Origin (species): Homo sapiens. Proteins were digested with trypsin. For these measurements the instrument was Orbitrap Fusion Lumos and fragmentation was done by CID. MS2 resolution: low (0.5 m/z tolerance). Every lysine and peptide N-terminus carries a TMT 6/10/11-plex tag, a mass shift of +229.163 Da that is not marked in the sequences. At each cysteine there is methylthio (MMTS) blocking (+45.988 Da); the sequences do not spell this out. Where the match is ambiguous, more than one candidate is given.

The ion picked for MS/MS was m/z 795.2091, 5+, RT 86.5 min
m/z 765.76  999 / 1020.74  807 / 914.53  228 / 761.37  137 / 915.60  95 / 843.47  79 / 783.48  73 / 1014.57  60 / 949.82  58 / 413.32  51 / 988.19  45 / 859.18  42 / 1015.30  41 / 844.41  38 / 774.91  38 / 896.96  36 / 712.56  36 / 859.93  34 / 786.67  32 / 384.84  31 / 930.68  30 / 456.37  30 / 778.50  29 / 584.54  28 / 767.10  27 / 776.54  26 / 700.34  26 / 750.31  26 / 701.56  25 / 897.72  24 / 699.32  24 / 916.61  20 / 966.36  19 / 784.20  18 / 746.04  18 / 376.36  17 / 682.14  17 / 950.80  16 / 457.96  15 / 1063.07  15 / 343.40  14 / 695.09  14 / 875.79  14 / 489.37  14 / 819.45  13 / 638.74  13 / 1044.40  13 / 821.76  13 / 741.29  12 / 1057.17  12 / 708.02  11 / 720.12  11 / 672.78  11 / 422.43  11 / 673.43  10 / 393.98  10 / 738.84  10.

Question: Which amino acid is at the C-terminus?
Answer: K, lysine.

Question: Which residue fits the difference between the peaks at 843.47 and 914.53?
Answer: Gap: 71.06 | Match: alanine (A) | Residue mass: 71.04

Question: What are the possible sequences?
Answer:
1) LLQDSGAPDGTLNIIHGQHEAVNFICDHPDIK (prob. 99%)

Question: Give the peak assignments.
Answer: 914.53 (b7), 915.60 (b7 M+1), 843.47 (b6), 844.41 (b6 M+1), 456.37 (b2), 584.54 (b3)

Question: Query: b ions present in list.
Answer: b2, b3, b6 and b7.